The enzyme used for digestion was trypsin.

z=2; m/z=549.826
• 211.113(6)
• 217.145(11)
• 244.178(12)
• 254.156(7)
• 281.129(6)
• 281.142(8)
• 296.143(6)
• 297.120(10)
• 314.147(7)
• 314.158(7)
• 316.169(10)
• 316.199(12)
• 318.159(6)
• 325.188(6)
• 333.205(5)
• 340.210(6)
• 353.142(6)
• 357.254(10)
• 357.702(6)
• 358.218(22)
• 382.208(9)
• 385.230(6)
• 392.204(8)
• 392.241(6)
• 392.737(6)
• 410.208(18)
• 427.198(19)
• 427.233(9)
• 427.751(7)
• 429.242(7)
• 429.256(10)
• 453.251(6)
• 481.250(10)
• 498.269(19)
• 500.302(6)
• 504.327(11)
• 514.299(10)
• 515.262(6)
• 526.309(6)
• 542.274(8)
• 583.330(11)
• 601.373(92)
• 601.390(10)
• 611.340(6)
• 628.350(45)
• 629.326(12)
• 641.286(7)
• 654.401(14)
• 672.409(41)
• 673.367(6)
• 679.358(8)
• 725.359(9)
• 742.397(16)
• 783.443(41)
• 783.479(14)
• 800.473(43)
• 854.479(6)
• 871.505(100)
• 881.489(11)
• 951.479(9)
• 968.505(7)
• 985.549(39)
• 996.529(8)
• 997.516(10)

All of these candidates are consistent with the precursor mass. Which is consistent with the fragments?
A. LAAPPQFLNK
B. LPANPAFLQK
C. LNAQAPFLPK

The answer is LNAQAPFLPK, option C. Matches among the b and y ions: 2 for A, 1 for B and 10 for C.

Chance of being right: 99%
Peak assignments: internal NAQ at 314.15, internal APF at 316.17, y3 at 357.25, b4-NH3 at 410.21, b4 at 427.23, y8-NH3^2+ at 427.75, b5-NH3 at 481.25, b5 at 498.27, y4 at 504.33, y5 at 601.37, y6 at 672.41, b7-NH3 at 725.36, b7 at 742.40, y7-NH3 at 783.44, y7 at 800.47, y8-NH3 at 854.48, y8 at 871.51, y9 at 985.55